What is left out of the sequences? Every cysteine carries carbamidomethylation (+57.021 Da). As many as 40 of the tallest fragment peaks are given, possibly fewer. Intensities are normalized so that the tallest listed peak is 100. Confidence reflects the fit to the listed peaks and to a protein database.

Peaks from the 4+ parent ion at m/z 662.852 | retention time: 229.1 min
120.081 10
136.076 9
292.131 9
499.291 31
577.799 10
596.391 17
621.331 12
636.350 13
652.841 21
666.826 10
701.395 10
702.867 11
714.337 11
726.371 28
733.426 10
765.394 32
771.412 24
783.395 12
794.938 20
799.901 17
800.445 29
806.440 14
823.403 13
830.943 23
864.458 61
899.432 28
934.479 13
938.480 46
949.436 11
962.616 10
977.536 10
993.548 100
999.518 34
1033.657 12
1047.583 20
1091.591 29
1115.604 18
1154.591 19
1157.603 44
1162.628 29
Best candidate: IQFLGDVPEKDLMANLVEHPASPK
Confidence in the match: strong, 90%
Calculated monoisotopic mass: 2647.3680 Da
Share of listed intensity explained: 27%
Bonds covered: 7 of 23
Explained peaks:
120.081 10 imm(F)
136.076 9 ?
292.131 9 ?
499.291 31 y5+
577.799 10 ?
596.391 17 ?
621.331 12 ?
636.350 13 y6+
652.841 21 ?
666.826 10 ?
701.395 10 ?
702.867 11 ?
714.337 11 ?
726.371 28 ?
733.426 10 ?
765.394 32 y7+
771.412 24 ?
783.395 12 ?
794.938 20 ?
799.901 17 ?
800.445 29 ?
806.440 14 ?
823.403 13 ?
830.943 23 ?
864.458 61 y8+
899.432 28 ?
934.479 13 ?
938.480 46 ?
949.436 11 ?
962.616 10 ?
977.536 10 ?
993.548 100 ?
999.518 34 b9+
1033.657 12 ?
1047.583 20 ?
1091.591 29 y10+
1115.604 18 ?
1154.591 19 ?
1157.603 44 ?
1162.628 29 y11+

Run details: Species in the dataset: Homo sapiens and Toxoplasma gondii RH. Conditions of this sample: strain: RH AP2XII-1 mAID / AP2XI-2 mAID; material: infected human foreskin fibroblast cells; genotype: AP2XII-1 and AP2XI-2 conditional double knockdown (auxin-inducible degron); treatment: indole-3-acetic acid (AP2 depletion); time: 48 h; medium: DMEM with 10% fetal bovine serum. The digesting enzyme was trypsin. Spectra were acquired on Q Exactive HF.